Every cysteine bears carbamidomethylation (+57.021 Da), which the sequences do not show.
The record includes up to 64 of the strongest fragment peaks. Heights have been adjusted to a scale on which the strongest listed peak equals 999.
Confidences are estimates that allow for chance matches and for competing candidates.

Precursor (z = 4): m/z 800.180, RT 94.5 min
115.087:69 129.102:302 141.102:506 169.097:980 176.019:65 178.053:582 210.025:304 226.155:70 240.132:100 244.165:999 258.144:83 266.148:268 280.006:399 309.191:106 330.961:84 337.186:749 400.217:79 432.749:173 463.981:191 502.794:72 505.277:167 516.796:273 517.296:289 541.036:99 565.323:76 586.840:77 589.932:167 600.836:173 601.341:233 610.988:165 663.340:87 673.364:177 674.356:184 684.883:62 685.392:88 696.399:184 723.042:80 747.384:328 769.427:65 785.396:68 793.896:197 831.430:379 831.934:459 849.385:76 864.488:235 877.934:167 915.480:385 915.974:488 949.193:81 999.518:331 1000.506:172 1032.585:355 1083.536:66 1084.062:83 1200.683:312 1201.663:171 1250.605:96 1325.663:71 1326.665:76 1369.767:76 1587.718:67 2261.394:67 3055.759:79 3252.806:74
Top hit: KEAAKPAPAPAPAPAPAPAPAPEAPKEPAFDPK - 0.90
Modified residues: none | Chemical formula: C148H229N37O42 | Explained intensity: 58% | Cleavages seen: 14 of 32 | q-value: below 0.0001 | Order taken from the database: K1-E2, K5-A7, P8-A9, P10-A11, P14-A15, P16-A17, P18-A19, P22-E27, P28-D31, P32-K33
Peak assignments:
| m/z | ion |
|---|---|
| 129.102 | y1-H2O |
| 226.155 | y2-H2O |
| 240.132 | b2-H2O |
| 244.165 | y2 |
| 258.144 | b2 |
| 266.148 | internal-PAP |
| 337.186 | internal-PAPA |
| 400.217 | b4 |
| 432.749 | b9++ |
| 505.277 | internal-PAPAPA |
| 516.796 | b11++ |
| 517.296 | b11++ 13C |
| 565.323 | b12++ |
| 600.836 | b13++ |
| 601.341 | b20+++ |
| 663.340 | y12++ |
| 674.356 | y6 |
| 684.883 | b15++ |
| 696.399 | b7 |
| 747.384 | y14++ |
| 785.396 | y7-H2O |
| 831.430 | y16++ |
| 831.934 | y16++ 13C |
| 864.488 | b9 |
| 915.480 | y18++ |
| 915.974 | y18++ 13C |
| 999.518 | y20++ |
| 1032.585 | b11 |
| 1200.683 | b13 |
| 1325.663 | y12 |
| 1326.665 | y12 13C |

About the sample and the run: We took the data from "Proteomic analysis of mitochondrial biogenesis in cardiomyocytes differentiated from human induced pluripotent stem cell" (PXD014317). The study covers Homo sapiens and Mus musculus. The sample: material: iPSC-derived cardiomyocytes; time: day 105 of differentiation; extract: mitochondria-enriched protein extract. The digest was prepared with trypsin. Run on Q Exactive.